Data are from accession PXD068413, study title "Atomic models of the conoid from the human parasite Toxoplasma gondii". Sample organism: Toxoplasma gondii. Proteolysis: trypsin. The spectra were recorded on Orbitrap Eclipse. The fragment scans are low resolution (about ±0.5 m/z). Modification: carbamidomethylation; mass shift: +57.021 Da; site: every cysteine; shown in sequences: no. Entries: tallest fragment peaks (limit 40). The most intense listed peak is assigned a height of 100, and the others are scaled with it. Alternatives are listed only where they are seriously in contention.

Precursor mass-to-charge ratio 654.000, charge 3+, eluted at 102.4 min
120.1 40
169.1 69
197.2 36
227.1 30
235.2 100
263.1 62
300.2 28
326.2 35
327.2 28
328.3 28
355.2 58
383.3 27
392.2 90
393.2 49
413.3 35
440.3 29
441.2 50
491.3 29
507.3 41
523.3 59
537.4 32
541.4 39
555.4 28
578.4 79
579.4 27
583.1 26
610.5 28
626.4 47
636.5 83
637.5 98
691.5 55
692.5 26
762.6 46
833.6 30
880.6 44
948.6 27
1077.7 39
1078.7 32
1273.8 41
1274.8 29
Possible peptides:
1) DFEVPVPVEDAALANFAR (confident)
Chemical formula: C89H134N22O28; Calculated monoisotopic mass: 1958.9738 Da; Intensity explained: 54%; Bond coverage: 11 of 17; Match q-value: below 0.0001; Protein match: O-acyltransferase WSD1 C-terminal domain-containing protein (TGME49_255980, S8GBI9); Protein's organism: Toxoplasma gondii; Residues the ladder does not order: D1-F2, P5-V6, P7-V8, N15-R18
Assignments: 507.3 y4, 578.4 y5, 691.5 y6, 762.6 y7, 833.6 y8, 948.6 y9, 1077.7 y10, 1273.8 y12, 637.5 y12^2+, 263.1 b2, 392.2 b3, 491.3 b4, 555.4 b10-H2O^2+, 626.4 b12-H2O^2+, 235.2 a2, 120.1 imm. F, 579.4 y5 isotope, 692.5 y6 isotope, 1078.7 y10 isotope, 1274.8 y12 isotope